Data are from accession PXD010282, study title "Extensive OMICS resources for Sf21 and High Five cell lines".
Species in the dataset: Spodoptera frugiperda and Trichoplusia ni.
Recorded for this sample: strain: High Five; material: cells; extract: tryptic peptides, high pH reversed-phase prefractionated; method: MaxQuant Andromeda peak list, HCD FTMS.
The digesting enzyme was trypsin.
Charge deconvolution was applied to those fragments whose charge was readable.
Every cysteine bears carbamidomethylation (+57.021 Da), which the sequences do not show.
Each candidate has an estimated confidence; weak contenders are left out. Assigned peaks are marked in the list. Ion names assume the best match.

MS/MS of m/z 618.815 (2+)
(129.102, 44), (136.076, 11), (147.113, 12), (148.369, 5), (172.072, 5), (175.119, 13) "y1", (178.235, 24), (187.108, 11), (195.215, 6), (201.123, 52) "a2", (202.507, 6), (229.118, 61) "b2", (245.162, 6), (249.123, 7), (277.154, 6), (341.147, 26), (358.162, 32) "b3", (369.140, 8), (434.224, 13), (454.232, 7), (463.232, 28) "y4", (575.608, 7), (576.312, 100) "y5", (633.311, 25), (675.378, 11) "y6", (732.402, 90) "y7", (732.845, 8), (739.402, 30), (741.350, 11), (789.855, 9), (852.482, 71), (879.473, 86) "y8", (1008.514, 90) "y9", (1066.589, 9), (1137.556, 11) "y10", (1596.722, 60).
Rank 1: VEEFGVISNSR, probability 99%
Modifications: none
Elemental formula: C53H85N15O19
Explained intensity: 57%
Observed mass: 1235.615 Da